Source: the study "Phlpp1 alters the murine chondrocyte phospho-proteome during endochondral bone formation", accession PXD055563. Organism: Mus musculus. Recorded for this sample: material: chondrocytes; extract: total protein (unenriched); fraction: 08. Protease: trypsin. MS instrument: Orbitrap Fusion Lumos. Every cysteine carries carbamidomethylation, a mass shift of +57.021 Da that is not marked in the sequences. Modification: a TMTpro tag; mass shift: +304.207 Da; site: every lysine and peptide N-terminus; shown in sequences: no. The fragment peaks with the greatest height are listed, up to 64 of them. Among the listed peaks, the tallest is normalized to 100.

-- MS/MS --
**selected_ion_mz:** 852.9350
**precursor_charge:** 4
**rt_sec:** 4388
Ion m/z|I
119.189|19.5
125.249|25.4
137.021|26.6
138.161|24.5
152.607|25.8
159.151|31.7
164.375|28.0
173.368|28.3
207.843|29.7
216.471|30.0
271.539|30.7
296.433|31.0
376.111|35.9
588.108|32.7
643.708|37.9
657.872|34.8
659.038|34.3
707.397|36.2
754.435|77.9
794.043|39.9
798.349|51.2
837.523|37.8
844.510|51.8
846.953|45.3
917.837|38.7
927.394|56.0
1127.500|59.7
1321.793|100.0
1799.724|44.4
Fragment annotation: {"1321.793": "b7", "754.435": "b9 2+", "1127.500": "y10", "927.394": "y8", "798.349": "y7"}
First choice: VIAADKDEGPNAELSYSIEEGNEHGR, probability 60%
Measured neutral mass: 3407.711 Da